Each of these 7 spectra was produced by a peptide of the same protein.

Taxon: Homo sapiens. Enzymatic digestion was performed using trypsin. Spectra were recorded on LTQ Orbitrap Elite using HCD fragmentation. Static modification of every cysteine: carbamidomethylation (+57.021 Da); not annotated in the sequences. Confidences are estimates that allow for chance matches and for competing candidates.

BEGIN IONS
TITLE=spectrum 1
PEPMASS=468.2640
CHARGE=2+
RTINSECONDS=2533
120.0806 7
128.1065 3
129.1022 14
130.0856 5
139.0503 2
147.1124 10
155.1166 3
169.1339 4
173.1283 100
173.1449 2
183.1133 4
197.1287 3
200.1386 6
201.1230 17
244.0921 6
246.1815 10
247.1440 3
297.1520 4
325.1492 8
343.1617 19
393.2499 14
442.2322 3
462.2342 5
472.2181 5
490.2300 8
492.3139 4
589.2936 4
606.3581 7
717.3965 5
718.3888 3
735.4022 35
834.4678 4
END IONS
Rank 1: TVENVFVK
Confidence: 99%
Fragment assignments:
- immonium F, 120.0806
- y1-H2O, 129.1022
- y1-NH3, 130.0856
- y1, 147.1124
- a2, 173.1283
- b2-H2O, 183.1133
- b2, 201.1230
- internal EN, 244.0921
- y2, 246.1815
- internal VF, 247.1440
- internal VEN-H2O, 325.1492
- internal VEN, 343.1617
- y3, 393.2499
- internal VENV, 442.2322
- internal ENVF, 490.2300
- y4, 492.3139
- y5, 606.3581
- y6-H2O, 717.3965
- y6, 735.4022
- y7, 834.4678

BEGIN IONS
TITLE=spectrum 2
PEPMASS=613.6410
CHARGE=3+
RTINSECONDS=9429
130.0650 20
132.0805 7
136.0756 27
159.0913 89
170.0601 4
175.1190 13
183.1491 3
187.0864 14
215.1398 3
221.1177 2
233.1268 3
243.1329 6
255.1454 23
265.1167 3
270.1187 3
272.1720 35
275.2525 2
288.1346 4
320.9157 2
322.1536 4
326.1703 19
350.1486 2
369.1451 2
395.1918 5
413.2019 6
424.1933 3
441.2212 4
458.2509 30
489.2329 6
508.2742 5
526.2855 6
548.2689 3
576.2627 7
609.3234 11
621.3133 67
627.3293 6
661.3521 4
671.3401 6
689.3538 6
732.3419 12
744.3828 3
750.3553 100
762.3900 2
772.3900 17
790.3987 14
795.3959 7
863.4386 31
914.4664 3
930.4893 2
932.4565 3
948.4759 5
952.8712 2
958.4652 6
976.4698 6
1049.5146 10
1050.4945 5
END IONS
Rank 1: YPLDSLTWIEYWPR
Confidence: 99%
Fragment assignments:
- immonium Y, 136.0756
- immonium W, 159.0913
- y1, 175.1190
- internal LT, 215.1398
- y3-NH3++, 221.1177
- a2, 233.1268
- internal IE, 243.1329
- y2-NH3, 255.1454
- y2, 272.1720
- internal TW, 288.1346
- internal YW-CO, 322.1536
- internal PLD, 326.1703
- internal YW, 350.1486
- internal PLDS, 413.2019
- y3-NH3, 441.2212
- y3, 458.2509
- b4, 489.2329
- internal PLDSL, 526.2855
- a5, 548.2689
- b5, 576.2627
- y4, 621.3133
- internal PLDSLT, 627.3293
- a6, 661.3521
- b6-H2O, 671.3401
- b6, 689.3538
- y5-H2O, 732.3419
- y5, 750.3553
- b7-H2O, 772.3900
- b7, 790.3987
- y6, 863.4386
- a8, 948.4759
- b8-H2O, 958.4652
- b8, 976.4698
- y7, 1049.5146

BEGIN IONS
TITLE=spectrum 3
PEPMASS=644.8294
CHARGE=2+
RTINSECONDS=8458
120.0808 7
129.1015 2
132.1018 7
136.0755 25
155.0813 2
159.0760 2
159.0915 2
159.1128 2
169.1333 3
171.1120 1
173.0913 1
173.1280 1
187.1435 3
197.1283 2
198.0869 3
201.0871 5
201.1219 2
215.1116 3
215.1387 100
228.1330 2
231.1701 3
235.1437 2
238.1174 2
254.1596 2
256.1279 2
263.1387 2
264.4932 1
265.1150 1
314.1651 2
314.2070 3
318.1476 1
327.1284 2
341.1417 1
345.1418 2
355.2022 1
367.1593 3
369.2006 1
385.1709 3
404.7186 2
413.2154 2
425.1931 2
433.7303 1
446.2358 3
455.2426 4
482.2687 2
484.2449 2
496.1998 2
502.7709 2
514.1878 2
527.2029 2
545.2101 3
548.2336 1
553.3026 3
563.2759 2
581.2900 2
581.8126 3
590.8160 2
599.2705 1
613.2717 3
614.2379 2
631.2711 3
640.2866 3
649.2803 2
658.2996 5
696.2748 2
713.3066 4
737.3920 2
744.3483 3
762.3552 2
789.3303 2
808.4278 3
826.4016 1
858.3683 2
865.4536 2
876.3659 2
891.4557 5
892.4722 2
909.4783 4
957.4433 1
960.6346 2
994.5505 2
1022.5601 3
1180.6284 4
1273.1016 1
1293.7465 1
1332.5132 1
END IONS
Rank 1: GSAEAELMSVVPV
Confidence: 99%
Fragment assignments:
- internal SA, 159.0760
- internal AE-CO, 173.0913
- y2-H2O, 197.1283
- b3-H2O, 198.0869
- internal AE, 201.0871
- y2, 215.1387
- y3, 314.2070
- internal MSV, 318.1476
- b4-H2O, 327.1284
- b4, 345.1418
- b6-H2O, 527.2029
- b6, 545.2101
- b7-H2O, 640.2866
- b7, 658.2996
- b8, 789.3303
- b9-H2O, 858.3683
- b9, 876.3659
- b10-H2O, 957.4433

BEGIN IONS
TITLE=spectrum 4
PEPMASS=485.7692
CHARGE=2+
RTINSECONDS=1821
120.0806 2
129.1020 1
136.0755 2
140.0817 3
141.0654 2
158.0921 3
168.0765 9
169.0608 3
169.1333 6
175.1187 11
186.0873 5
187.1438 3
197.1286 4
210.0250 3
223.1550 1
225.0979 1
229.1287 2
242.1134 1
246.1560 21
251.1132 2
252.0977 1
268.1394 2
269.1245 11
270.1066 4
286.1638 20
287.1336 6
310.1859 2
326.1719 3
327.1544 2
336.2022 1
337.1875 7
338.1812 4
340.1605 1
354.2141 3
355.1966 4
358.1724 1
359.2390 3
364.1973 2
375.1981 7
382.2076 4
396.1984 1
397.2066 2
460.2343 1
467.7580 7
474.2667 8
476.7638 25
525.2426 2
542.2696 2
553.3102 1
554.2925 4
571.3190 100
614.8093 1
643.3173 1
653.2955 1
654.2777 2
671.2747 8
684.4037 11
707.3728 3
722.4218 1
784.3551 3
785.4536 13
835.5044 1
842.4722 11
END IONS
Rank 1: QGTLPVEAR
Confidence: 99%
Fragment assignments:
- a2, 158.0921
- b2-H2O, 168.0765
- b2-NH3, 169.0608
- internal PV-CO, 169.1333
- y1, 175.1187
- b2, 186.0873
- internal PV, 197.1286
- y2-NH3, 229.1287
- y2, 246.1560
- b3-H2O, 269.1245
- b3-NH3, 270.1066
- y5++, 286.1638
- b3, 287.1336
- internal PVE, 326.1719
- y3-NH3, 358.1724
- y3, 375.1981
- b4-H2O, 382.2076
- internal PVEA, 397.2066
- y4, 474.2667
- parent-H2O++, 476.7638
- y5-H2O, 553.3102
- y5-NH3, 554.2925
- y5, 571.3190
- y6, 684.4037
- b7-H2O, 707.3728
- y7, 785.4536
- y8, 842.4722

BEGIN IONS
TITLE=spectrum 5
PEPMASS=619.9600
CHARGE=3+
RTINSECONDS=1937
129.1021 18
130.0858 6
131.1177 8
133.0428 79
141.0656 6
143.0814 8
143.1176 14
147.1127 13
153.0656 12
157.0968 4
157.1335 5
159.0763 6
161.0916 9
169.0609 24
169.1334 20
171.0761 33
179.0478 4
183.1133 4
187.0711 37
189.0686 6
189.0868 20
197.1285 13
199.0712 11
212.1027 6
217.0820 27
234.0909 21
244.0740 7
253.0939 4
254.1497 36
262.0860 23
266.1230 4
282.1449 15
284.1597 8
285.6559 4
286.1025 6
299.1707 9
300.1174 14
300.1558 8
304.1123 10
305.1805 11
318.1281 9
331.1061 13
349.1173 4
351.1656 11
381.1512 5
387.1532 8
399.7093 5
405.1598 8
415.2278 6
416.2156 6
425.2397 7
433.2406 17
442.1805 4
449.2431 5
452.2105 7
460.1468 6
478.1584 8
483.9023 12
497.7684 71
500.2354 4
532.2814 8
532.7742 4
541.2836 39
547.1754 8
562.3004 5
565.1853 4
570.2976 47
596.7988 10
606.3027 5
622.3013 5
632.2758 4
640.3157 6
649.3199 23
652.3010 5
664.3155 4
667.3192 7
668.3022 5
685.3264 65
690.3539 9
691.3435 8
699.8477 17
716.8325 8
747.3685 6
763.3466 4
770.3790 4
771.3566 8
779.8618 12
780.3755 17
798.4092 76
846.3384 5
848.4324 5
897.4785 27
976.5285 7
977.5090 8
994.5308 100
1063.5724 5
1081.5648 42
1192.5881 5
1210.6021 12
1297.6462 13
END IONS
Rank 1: EGICTSESPVIDHQGTK
Confidence: 99%
Fragment assignments:
- y1-H2O, 129.1021
- y1-NH3, 130.0858
- immonium C(cam), 133.0428
- y1, 147.1127
- a2, 159.0763
- internal TS-CO, 161.0916
- b2-H2O, 169.0609
- internal PV-CO, 169.1334
- internal TS-H2O, 171.0761
- b2, 187.0711
- internal TS, 189.0868
- internal PV, 197.1285
- internal SE-H2O, 199.0712
- internal SE, 217.0820
- internal CT-CO, 234.0909
- internal CT-H2O, 244.0740
- internal DH, 253.0939
- internal CT, 262.0860
- internal HQ, 266.1230
- b3-H2O, 282.1449
- internal SPV, 284.1597
- y5++, 285.6559
- internal SES-H2O, 286.1025
- internal TSE-H2O, 300.1174
- b3, 300.1558
- internal SES, 304.1123
- y3, 305.1805
- internal TSE, 318.1281
- internal CTS-H2O, 331.1061
- internal CTS, 349.1173
- internal DHQ, 381.1512
- y7++, 399.7093
- internal TSES, 405.1598
- y4-H2O, 415.2278
- y4-NH3, 416.2156
- internal PVID, 425.2397
- y4, 433.2406
- b4-H2O, 442.1805
- y8++, 449.2431
- internal CTSE, 478.1584
- y9++, 497.7684
- y10-H2O++, 532.2814
- y10-NH3++, 532.7742
- y10++, 541.2836
- internal PVIDH, 562.3004
- y5, 570.2976
- y11-H2O++, 596.7988
- y12-H2O++, 640.3157
- y12++, 649.3199
- y6-H2O, 667.3192
- y6-NH3, 668.3022
- y6, 685.3264
- internal PVIDHQ, 690.3539
- y13++, 699.8477
- y14-NH3++, 771.3566
- y14++, 779.8618
- y7, 798.4092
- b8-H2O, 846.3384
- y8, 897.4785
- y9-H2O, 976.5285
- y9-NH3, 977.5090
- y9, 994.5308
- y10, 1081.5648
- y11-H2O, 1192.5881
- y11, 1210.6021
- y12, 1297.6462

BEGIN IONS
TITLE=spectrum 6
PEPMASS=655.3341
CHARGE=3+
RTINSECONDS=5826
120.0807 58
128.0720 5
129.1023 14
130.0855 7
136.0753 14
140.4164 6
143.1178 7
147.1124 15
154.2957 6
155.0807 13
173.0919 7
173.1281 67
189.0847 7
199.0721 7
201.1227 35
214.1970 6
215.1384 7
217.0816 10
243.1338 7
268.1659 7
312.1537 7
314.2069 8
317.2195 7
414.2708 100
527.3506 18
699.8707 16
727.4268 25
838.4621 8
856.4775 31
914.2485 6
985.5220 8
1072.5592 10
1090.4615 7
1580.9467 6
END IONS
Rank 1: TVIESTGGFSEEAEIPGIK
Confidence: 99%
Fragment assignments:
- immonium F, 120.0807
- y1-H2O, 129.1023
- y1-NH3, 130.0855
- y1, 147.1124
- internal PG, 155.0807
- a2, 173.1281
- internal ST, 189.0847
- internal ES-H2O, 199.0721
- b2, 201.1227
- internal IE-CO, 215.1384
- internal ES, 217.0816
- internal IE, 243.1338
- internal IPG, 268.1659
- b3, 314.2069
- y3, 317.2195
- y4, 414.2708
- y5, 527.3506
- y7, 727.4268
- y8-H2O, 838.4621
- y8, 856.4775
- y9, 985.5220
- y10, 1072.5592

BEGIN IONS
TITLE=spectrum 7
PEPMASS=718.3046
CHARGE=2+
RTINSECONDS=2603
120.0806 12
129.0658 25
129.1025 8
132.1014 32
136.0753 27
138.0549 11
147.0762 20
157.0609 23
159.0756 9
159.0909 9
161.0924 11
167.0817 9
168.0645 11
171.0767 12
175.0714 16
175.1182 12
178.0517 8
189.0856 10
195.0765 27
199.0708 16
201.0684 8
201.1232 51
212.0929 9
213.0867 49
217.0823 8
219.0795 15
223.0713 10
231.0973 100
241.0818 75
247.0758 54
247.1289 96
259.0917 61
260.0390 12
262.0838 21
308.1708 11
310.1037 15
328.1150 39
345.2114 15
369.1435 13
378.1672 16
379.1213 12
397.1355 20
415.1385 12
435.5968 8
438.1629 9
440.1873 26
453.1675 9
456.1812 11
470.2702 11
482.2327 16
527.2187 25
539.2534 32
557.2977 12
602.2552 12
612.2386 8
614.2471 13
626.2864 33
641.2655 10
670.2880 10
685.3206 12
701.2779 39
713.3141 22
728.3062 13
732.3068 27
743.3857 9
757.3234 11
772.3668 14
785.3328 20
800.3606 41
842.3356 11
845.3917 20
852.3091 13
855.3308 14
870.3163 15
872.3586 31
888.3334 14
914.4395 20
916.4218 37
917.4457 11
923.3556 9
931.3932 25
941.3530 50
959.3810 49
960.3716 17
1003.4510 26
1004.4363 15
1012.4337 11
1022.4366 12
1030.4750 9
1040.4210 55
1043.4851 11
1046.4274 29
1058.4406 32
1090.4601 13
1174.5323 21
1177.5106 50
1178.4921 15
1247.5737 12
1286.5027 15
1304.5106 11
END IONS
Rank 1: EESSSGSSHAVMDI
Confidence: 99%
Fragment assignments:
- y1, 132.1014
- a2, 231.0973
- b2-H2O, 241.0818
- y2, 247.1289
- b2, 259.0917
- internal HAV, 308.1708
- b3-H2O, 328.1150
- y3, 378.1672
- b4-H2O, 415.1385
- y6, 685.3206
- y7, 772.3668
- b9-H2O, 870.3163
- b9, 888.3334
- y9, 916.4218
- b10-H2O, 941.3530
- b10, 959.3810
- y10, 1003.4510
- b11-H2O, 1040.4210
- b11, 1058.4406
- y12, 1177.5106
- b13-H2O, 1286.5027
- b13, 1304.5106

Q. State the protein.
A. Complement C5 (C5, P01031).